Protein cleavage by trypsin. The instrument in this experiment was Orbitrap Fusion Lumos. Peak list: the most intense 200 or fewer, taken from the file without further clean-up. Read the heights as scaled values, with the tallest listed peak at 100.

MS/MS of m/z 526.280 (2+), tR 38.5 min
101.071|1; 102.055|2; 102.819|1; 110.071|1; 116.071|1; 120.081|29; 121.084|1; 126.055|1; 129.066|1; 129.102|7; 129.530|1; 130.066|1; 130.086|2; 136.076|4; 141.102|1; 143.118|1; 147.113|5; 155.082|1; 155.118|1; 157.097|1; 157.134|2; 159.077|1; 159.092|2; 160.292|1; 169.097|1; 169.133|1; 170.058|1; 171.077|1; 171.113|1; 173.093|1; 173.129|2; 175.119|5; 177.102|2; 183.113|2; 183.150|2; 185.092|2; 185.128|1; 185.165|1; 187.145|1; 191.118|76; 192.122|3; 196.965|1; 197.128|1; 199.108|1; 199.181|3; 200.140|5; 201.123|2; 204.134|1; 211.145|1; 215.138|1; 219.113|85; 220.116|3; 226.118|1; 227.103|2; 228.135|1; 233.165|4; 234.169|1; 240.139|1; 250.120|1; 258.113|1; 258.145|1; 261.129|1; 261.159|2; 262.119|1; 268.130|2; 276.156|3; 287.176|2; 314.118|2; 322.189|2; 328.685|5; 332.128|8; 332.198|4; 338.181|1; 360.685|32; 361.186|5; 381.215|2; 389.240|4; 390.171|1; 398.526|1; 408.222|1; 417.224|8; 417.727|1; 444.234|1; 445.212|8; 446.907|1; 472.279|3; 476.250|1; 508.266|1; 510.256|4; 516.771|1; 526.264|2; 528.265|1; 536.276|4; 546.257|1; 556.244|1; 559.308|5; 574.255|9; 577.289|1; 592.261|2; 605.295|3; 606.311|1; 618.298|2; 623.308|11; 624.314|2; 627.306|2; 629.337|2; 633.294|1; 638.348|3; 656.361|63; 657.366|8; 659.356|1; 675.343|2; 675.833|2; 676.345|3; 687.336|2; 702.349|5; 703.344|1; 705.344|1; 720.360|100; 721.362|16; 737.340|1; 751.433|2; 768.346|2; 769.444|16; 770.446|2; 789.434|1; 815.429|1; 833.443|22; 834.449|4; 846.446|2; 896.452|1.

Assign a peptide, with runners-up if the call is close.
AFLPSM[Oxidation]IEK - near certain

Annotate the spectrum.
imm(E) 102.055
imm(F) 120.081
imm(F)+i 121.084
y(1)-18 129.102
y(1)-17 130.086
y(1) 147.113
int PS-28 157.097
int LP-28 183.150
int PS 185.092
a(2) 191.118
a(2)+i 192.122
int LP 211.145
b(2) 219.113
b(2)+i 220.116
int FL-28 233.165
int FL-28+i 234.169
y(2)-18 258.145
int M[Oxidation]I 261.129
int FL 261.159
y(2) 276.156
int PSM[Oxidation]-18 314.118
y(6)-64(2+) 328.685
int PSM[Oxidation] 332.128
b(3) 332.198
y(6)(2+) 360.685
y(6)(2+)+i 361.186
y(3) 389.240
int M[Oxidation]IE 390.171
y(7)-18(2+) 408.222
y(7)(2+) 417.224
y(7)(2+)+i 417.727
int LPSM[Oxidation] 445.212
y(4)-64 472.279
y(4) 536.276
y(5)-64 559.308
int PSM[Oxidation]IE 574.255
y(5)-18 605.295
y(5) 623.308
y(5)+i 624.314
y(6)-64 656.361
y(6)-64+i 657.366
y(6)-18 702.349
y(6) 720.360
y(6)+i 721.362
y(7)-64 769.444
y(7)-64+i 770.446
y(7)-18 815.429
y(7) 833.443
y(7)+i 834.449

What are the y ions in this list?
y1, y2, y3, y4, y5, y6 and y7.

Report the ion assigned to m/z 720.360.
For m/z 720.360, the assignment is y(6): the last 6 residues (PSMIEK), charge 1+.

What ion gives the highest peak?
What appears at m/z 720.360 is y(6), namely the last 6 residues (PSMIEK), charge 1+.

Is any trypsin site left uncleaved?
Missed sites: 0.